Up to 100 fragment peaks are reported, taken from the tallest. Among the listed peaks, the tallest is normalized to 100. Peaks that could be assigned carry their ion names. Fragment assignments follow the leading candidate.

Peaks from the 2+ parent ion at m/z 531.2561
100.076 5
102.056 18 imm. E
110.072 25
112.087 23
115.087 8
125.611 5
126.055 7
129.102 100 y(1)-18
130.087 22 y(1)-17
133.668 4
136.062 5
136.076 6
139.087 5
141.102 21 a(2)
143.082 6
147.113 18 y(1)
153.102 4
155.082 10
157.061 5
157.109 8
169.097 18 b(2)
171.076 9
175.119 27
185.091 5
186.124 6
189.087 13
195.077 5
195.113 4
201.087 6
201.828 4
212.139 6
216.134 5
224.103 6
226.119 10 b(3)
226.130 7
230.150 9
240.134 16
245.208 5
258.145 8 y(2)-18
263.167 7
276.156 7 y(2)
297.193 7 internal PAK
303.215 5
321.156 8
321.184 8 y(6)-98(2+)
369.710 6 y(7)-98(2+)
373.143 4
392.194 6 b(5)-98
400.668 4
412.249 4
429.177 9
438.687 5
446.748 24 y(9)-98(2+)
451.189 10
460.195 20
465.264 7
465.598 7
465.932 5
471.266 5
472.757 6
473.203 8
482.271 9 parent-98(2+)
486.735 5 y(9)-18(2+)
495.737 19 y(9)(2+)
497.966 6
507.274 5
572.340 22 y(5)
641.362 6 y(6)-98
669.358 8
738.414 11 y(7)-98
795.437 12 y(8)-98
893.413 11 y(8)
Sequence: APGPS(ph)PAKEK - near certain, 99%
Chemical formula: C43H73N12O17P
Mass error: +2.1 ppm
Protein match: Ubiquitin carboxyl-terminal hydrolase 42 (USP42, Q9H9J4)
Residues: 932-941
Precursor neutral mass: 1060.498 Da
Order taken from the database: P4-S5, P6-K8

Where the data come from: Sampled organism(s): Homo sapiens. The sample: material: cultured cells (cell line). Recorded on Q Exactive HF.